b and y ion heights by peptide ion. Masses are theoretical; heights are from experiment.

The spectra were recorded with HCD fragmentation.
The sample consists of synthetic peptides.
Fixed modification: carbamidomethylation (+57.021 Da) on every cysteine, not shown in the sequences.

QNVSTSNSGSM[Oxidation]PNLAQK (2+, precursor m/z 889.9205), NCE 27
147.1128 12 y1
243.1088 49 b2
275.1714 19 y2
342.1772 45 b3
346.2085 41 y3
429.2092 12 b4
459.2926 12 y4
530.2569 4 b5
573.3355 3 y5
617.2889 4 b6
625.2957 3 y12^2+
670.3882 100 y6
675.8195 4 y13^2+
719.3356 7 y14^2+
731.3318 4 b7
768.8698 8 y15^2+
817.4236 13 y7
818.3639 4 b8
904.4557 12 y8
961.4772 32 y9
1048.5092 31 y10
1109.4528 8 b11
1162.5521 25 y11
1249.5841 36 y12
1350.6318 24 y13
1433.6326 3 b14
1437.6638 49 y14
1504.6697 2 b15
1536.7323 12 y15
1632.7283 2 b16

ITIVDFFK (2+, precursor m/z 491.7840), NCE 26
147.1128 3 y1
215.1390 52 b2
294.1812 10 y2
384.7182 6 y6^2+
441.2496 14 y3
556.2766 22 y4
655.3450 56 y5
768.4291 100 y6
869.4767 63 y7

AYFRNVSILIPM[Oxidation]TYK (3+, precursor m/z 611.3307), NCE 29
147.1128 7 y1
235.1077 4 b2
328.1596 11 y5^2+
376.1979 2 b6^2+
384.7017 2 y6^2+
411.2238 6 y3
419.7140 6 b7^2+
476.2560 6 b8^2+
538.2772 2 b4
558.2592 3 y4
652.3202 3 b5
655.3120 100 y5
725.9080 1 y12^2+
751.3886 6 b6
768.3961 23 y6
799.4421 7 y13^2+
838.4206 23 b7
881.4801 21 y7
951.5047 46 b8
994.5641 5 y8
1064.5887 34 b9
1177.6729 5 b10

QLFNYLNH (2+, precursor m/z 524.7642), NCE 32
156.0768 100 y1
242.1499 25 b2
270.1197 81 y2
383.2037 51 y3
389.2183 10 b3
503.2613 9 b4
546.2671 50 y4
660.3100 47 y5
807.3784 65 y6
920.4625 14 y7

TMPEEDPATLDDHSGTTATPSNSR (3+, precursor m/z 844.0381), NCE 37
175.1190 15 y1
233.0954 14 b2
262.1510 7 y2
280.6430 2 y5^2+
376.1939 4 y3
463.2259 6 y4
560.2787 100 y5
608.2892 16 y12^2+
661.3264 35 y6
665.8027 7 y13^2+
723.3162 9 y14^2+
732.3635 32 y7
779.8582 7 y15^2+
830.3821 12 y16^2+
833.4112 33 y8
865.9006 7 y17^2+
914.4270 67 y18^2+
934.4589 17 y9
971.9405 7 y19^2+
991.4803 64 y10
1036.4618 6 y20^2+
1078.5123 78 y11
1100.9830 4 y21^2+
1149.5095 7 y22^2+
1215.5713 41 y12
1330.5981 18 y13
1445.6251 18 y14
1558.7092 8 y15
1659.7568 6 y16
1827.8468 2 y18

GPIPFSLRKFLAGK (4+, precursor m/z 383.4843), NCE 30
147.1128 15 y1
155.0815 67 b2
204.1343 27 y2
268.1656 5 b3
275.1714 20 y3
365.2183 2 b4
388.2554 6 y4
389.5730 2 y10^3+
410.2636 2 y7^2+
421.9239 77 y11^3+
466.8056 6 y8^2+
510.3217 62 y9^2+
535.3239 3 y5
583.8558 100 y10^2+
632.3823 40 y11^2+
663.4188 1 y6
1019.6360 2 y9

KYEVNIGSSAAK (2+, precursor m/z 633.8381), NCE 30
147.1128 37 y1
218.1499 28 y2
289.1870 13 y3
292.1656 28 b2
376.2191 13 y4
402.7162 7 b7^2+
421.2082 22 b3
463.2511 11 y5
520.2725 91 y6
569.7906 2 y11^2+
633.3566 44 y7
747.3995 78 y8
804.4250 4 b7
846.4680 52 y9
891.4570 4 b8
975.5106 100 y10
978.4891 6 b9
1049.5262 13 b10
1120.5634 19 b11
1138.5739 93 y11

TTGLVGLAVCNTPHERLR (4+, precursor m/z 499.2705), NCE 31
175.1190 5 y1
203.1026 7 b2
373.2082 4 b4
394.8647 4 y9^3+
404.2328 9 y6^2+
427.8875 2 y10^3+
444.3041 4 y3
454.7567 6 y7^2+
511.7781 25 y8^2+
529.2980 7 b6
591.7935 100 y9^2+
641.3277 55 y10^2+
676.8463 48 y11^2+
713.4192 4 b8
733.3882 5 y12^2+
761.8990 31 y13^2+
811.4332 9 y14^2+